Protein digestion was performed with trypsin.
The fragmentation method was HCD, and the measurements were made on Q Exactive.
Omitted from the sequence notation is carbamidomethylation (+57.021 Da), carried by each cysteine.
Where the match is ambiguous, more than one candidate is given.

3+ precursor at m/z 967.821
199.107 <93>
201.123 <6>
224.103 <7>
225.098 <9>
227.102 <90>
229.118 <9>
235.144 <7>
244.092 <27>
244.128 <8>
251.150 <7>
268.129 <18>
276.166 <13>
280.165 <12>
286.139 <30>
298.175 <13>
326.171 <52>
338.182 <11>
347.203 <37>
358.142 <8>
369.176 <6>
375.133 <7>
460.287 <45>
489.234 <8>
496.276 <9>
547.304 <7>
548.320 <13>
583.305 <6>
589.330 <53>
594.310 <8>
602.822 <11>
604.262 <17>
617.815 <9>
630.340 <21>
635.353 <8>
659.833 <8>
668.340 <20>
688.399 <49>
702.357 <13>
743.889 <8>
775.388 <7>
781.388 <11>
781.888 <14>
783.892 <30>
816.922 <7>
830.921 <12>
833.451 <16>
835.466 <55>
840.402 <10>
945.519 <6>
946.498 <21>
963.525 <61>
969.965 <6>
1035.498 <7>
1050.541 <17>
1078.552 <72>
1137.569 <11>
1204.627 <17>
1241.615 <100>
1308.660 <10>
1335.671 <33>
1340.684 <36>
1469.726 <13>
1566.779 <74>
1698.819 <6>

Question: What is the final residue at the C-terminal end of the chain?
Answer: Arginine, symbol R.

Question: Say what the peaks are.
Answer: b2 at 199.107; internal IS at 201.123; internal SH at 225.098; internal PE at 227.102; internal EV at 229.118; internal DQ at 244.092; internal KD at 244.128; internal HL at 251.150; b3-H2O at 268.129; y2 at 276.166; internal SPI-H2O at 280.165; b3 at 286.139; internal SPI at 298.175; internal PEV at 326.171; internal ISH at 338.182; y3 at 347.203; internal MPE at 358.142; internal DQM at 375.133; y4 at 460.287; internal PEVY at 489.234; b5 at 496.276; internal PISHL at 548.320; b6 at 583.305; y5 at 589.330; b11-NH3^2 at 594.310; b11^2 at 602.822; internal PEVYD at 604.262; b12^2 at 668.340; y6 at 688.399; b7-H2O at 702.357; b14^2 at 781.388; b14^2 13C at 781.888; y13^2 at 783.892; b15^2 at 830.921; b8 at 833.451; y7 at 835.466; y14-H2O^2 at 840.402; y8-H2O at 945.519; y8-NH3 at 946.498; y8 at 963.525; b17^2 at 969.965; y9 at 1078.552; b11 at 1204.627; y10 at 1241.615; y22^2 at 1308.660; b12 at 1335.671; y11 at 1340.684; y12 at 1469.726; y13 at 1566.779

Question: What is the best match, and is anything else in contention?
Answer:
1. TPSPISHLKDQMPEVYDQFVEIATR	very high